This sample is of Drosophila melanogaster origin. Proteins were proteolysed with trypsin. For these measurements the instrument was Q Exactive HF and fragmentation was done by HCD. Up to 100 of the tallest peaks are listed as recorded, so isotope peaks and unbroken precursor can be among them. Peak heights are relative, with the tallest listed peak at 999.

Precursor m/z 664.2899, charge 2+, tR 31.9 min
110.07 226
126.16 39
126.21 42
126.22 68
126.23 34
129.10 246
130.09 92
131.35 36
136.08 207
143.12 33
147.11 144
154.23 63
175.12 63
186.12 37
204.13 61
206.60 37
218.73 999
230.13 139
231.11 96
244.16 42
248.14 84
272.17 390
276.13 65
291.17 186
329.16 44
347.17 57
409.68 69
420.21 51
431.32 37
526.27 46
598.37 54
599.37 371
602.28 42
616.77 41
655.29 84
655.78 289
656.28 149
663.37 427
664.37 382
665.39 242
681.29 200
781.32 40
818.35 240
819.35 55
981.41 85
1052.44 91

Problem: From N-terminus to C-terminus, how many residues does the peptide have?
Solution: Peptide length = 11 residues.

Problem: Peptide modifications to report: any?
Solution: Yes, specifically carbamidomethylation on C6.

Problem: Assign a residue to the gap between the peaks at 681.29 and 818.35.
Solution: The residue matching the gap of 137.06 is histidine (H), residue mass 137.06.

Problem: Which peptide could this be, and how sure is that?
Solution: QFAYHC(+57.02)TESGK
Confidence: confident

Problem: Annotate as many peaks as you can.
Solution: y1 147.11; y2 204.13; y3 291.17; y4 420.21; y6 681.29; y7 818.35; y7++ 409.68; y8 981.41; y9 1052.44; b2 276.13; b3 347.17; y1-H2O 129.10; y1-NH3 130.09; y2-H2O 186.12; b3-H2O 329.16; a2 248.14; precursor-H2O++ 655.29; precursor-NH3++ 655.78; imm(H) 110.07; imm(Y) 136.08; precursor-NH3++ iso1 656.28; y7 iso1 819.35

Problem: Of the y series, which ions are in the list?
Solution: y1, y2, y3, y4, y6, y7, y8 and y9.

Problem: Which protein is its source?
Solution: LD41958p (Wdfy2, Q9VKW1), residues 145 to 155.

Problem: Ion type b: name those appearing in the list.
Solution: b2 and b3.

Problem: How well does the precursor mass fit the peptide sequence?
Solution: From the calculated m/z, 664.2904, an error of -0.8 ppm follows.